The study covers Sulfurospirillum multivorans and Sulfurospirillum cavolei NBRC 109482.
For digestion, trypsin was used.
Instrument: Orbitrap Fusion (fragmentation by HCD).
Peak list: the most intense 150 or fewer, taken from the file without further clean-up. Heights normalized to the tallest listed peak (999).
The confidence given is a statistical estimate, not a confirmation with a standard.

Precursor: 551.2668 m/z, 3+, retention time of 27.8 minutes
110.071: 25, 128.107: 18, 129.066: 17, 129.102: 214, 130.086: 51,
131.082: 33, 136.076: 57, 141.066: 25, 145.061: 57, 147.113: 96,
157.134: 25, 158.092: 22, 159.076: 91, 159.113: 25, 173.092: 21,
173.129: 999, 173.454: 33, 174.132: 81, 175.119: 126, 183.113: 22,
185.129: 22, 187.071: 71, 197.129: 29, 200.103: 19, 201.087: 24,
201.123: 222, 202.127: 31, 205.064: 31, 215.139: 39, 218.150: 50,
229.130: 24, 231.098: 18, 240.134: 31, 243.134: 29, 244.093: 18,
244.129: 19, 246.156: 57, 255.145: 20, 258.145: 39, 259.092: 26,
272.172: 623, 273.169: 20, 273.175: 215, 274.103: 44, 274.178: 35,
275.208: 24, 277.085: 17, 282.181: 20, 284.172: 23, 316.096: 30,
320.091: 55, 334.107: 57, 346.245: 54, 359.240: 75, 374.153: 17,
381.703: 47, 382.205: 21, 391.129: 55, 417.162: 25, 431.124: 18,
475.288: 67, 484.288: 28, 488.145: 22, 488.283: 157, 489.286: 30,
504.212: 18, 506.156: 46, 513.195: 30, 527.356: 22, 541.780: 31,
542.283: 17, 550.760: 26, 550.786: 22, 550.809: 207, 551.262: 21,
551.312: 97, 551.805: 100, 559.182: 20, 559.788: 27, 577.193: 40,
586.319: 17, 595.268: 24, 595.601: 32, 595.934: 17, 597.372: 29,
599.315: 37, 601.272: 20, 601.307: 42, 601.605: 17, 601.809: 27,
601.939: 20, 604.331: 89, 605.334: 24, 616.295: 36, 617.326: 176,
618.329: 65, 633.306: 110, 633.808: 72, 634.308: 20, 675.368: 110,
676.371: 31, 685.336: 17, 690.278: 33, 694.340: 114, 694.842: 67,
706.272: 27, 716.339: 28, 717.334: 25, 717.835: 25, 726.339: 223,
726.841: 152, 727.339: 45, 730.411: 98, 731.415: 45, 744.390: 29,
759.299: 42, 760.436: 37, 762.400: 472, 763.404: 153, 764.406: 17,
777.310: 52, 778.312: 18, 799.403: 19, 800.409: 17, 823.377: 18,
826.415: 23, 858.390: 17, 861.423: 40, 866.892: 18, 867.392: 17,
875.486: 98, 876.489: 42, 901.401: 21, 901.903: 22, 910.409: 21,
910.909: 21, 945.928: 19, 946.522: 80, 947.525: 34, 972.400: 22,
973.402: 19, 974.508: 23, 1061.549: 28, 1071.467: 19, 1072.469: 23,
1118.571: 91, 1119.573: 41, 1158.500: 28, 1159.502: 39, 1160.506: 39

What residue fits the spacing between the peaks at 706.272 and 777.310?
Here the gap is 71.038, a match for alanine (A) with its residue mass of 71.037.

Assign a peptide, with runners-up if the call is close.
SLGEM(ox)GDAISAEEKAK (confidence 0.99)

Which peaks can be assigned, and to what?
y1 +K (147.113) | y2 +A (218.150) | y3 +K (346.245) | y4 +E (475.288) | y5 +E (604.331) | y6 +A (675.368) | y7 +S (762.400) | y7^2 (381.703) | y8 +I (875.486) | y9 +A (946.522) | y10 +D (1061.549) | y11 +G (1118.571) | y11^2 (559.788) | y12^2 +M(ox) (633.306) | y14^2 +GE (726.339) | b2 +SL (201.123) | b3 +G (258.145) | b7 (706.272) | b8 +A (777.310) | y1-H2O (129.102) | y1-NH3 (130.086) | y5-H2O (586.319) | y7-H2O (744.390) | y12-CH4SO^2 (601.307) | y14-CH4SO^2 (694.340) | b2-H2O (183.113) | b3-H2O (240.134) | b8-H2O (759.299) | b12-H2O (1159.502) | a2 (173.129) | int SA-CO (131.082) | int SA-H2O (141.066) | int AI-CO (157.134) | int SA (159.076) | int AE-CO (173.092) | int AI (185.129) | int GE (187.071) | int AE (201.087) | int M(ox)G (205.064) | int EE-CO (231.098) | int GDA (244.093) | int EE (259.092) | int EM(ox) (277.085) | int GEM(ox)-H2O (316.096) | int M(ox)GD (320.091) | int GEM(ox) (334.107) | int GEM(ox)G (391.129) | int SAEE (417.162) | a2 isotope (174.132) | b2 isotope (202.127) | y7^2 isotope (382.205) | y12-CH4SO^2 isotope (601.809) | y5 isotope (605.334) | y12^2 isotope (633.808) | y12^2 2nd isotope (634.308) | y6 isotope (676.371) | y14-CH4SO^2 isotope (694.842) | y14^2 isotope (726.841) | y14^2 2nd isotope (727.339) | y7 isotope (763.404) | y7 2nd isotope (764.406) | b8 isotope (778.312) | y8 isotope (876.489) | y9 isotope (947.525) | y11 isotope (1119.573) | b12-H2O isotope (1160.506)

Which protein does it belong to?
Chaperone protein DnaK (dnaK, A0AA86AMD5, Sulfurospirillum multivorans), residues 543 to 558.

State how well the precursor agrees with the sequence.
Theoretical m/z 551.2663; mass error +0.9 ppm.

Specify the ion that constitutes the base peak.
m/z 173.129 represents a2, namely the first 2 residues (SL), charge 1+, minus CO.

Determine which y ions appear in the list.
y1, y2, y3, y4, y5, y6, y7, y8, y9, y10, y11, y12 and y14.